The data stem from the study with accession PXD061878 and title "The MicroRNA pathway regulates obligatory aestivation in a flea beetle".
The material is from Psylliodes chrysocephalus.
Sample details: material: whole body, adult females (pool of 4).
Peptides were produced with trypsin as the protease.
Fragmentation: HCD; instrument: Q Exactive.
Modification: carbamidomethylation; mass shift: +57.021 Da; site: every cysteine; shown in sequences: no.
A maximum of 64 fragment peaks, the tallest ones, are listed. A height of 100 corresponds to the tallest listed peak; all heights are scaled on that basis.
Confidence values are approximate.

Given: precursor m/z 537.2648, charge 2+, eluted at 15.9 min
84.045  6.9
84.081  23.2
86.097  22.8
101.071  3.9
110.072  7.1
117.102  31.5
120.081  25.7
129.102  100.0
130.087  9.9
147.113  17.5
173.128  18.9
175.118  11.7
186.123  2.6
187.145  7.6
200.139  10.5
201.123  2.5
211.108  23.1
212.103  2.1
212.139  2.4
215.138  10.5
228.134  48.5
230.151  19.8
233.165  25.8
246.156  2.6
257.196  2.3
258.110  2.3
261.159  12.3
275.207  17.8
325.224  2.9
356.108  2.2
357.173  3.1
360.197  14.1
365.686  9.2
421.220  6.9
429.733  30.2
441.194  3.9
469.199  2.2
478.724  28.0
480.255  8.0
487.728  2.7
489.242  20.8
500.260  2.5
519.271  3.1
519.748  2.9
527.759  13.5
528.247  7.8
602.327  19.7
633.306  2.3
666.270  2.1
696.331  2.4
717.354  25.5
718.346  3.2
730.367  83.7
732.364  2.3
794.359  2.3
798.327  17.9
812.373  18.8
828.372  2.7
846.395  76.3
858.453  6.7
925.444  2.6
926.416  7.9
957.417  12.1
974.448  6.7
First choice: VQEDIENAR
ID confidence: almost certain
Lower-ranked matches: none
Modified residues: none
Chemical formula: C43H72N14O18
Theoretical neutral mass: 1072.5149 Da
Precursor error: +0.1 ppm
Bonds covered: 8 of 8
Source protein: MICOS complex subunit MIC60 (PSYICH_LOCUS14393, A0A9P0D8Y2)
Residues: 311-319
Observed mass: 1072.515 Da
Stretches of unproven order: none
Fragment annotation: y7 (846.395); b2 (228.134); y8-18^2 (478.724); y6 (717.354); b2-17 (211.108); imm L/I (86.097); y4 (489.242); y5 (602.327); y3 (360.197); y8-17 (957.417); y1 (175.118); a2 (200.139); imm E-18 (84.045); y8 (974.448); imm Q (101.071); b3 (357.173); b7 (828.372); y8^2 (487.728); y2 (246.156); b6-18 (696.331)